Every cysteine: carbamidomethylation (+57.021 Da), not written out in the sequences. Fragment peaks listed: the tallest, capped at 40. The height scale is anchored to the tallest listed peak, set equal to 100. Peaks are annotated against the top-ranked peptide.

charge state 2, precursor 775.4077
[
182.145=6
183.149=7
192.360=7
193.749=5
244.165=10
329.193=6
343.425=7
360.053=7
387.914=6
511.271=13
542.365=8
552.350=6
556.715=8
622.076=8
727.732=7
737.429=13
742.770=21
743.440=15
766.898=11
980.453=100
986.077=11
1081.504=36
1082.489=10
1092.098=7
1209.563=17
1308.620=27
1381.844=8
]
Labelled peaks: 511.27 y5; 552.35 b5-H2O; 766.90 precursor-NH3^2; 980.45 y9; 1081.50 y10; 1209.56 y11; 1308.62 y12
Potential peptides:
1. KIVQTPEQDAAHGR | 0.90
Mods: none
Elemental formula: C65H108N22O22
Calculated monoisotopic mass: 1548.8009 Da
Precursor mass error: -0.0 ppm
Bonds covered: 5 of 13
Species: Chaetomium thermophilum

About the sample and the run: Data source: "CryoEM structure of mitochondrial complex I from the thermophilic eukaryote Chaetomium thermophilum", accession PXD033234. The sample material stems from Thermochaetoides thermophila. Conditions of this sample: material: purified mitochondrial complex I. Proteins were cut into peptides with trypsin. Acquisition: HCD on Orbitrap Fusion Lumos.